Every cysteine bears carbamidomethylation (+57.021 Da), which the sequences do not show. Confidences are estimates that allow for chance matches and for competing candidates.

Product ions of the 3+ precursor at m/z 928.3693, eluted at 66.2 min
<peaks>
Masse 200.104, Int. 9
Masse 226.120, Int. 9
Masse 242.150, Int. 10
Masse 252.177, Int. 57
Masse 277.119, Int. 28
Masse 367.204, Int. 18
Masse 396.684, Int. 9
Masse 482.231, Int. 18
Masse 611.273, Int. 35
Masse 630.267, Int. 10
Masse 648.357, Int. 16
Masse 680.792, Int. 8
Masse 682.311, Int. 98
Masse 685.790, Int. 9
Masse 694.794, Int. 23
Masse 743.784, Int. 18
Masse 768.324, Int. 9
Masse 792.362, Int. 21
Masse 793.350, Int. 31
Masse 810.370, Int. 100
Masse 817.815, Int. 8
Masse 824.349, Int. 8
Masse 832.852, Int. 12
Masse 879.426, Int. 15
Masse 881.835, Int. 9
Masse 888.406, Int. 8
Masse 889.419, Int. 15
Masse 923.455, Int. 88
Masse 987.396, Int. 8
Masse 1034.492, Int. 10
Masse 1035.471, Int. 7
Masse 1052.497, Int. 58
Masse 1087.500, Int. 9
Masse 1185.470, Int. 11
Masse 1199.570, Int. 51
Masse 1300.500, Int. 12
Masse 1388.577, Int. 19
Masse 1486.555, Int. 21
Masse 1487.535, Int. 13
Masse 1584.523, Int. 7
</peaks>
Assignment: GAASQAR(+6.02)GS(+79.97)DS(+79.97)EDGEFEIQAEDDAR(+6.02)
Est. probability: 65%
Close rivals: GAAS(+79.97)QAR(+6.02)GSDS(+79.97)EDGEFEIQAEDDAR(+6.02) (35%)
Protein match: ATP-dependent RNA helicase DDX54 (DDX54, Q8TDD1)
Neutral mass: 2782.086 Da
What each peak is for the leading candidate:
b(3): 200.10
int IQ: 242.15
y(2): 252.18
int EF: 277.12
y(3): 367.20
y(7)-H2O^2+: 396.68
y(4): 482.23
y(5): 611.27
b(7): 648.36
y(6): 682.31
b(15)-H3PO4^2+: 743.78
y(7)-H2O: 792.36
y(7)-NH3: 793.35
y(7): 810.37
b(17)-H3PO4^2+: 881.84
b(10)-H3PO4: 889.42
y(8): 923.46
b(10): 987.40
y(9)-H2O: 1034.49
y(9)-NH3: 1035.47
y(9): 1052.50
b(12)-H3PO4: 1185.47
y(10): 1199.57
b(13)-H3PO4: 1300.50
b(15)-H3PO4: 1486.56
b(15): 1584.52

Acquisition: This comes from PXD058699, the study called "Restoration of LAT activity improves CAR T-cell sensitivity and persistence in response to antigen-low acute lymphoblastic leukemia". Sample: Homo sapiens. The sample: strain: Jurkat (CD22BBz CAR clone) co-incubated with NALM6; material: cells; time: 15 min co-incubation; extract: phosphopeptides (TiO2 and Fe-NTA enrichment); fraction: high pH fraction 6. Proteolysis was carried out with trypsin. Precursors were fragmented using HCD; instrument: Q Exactive HF-X.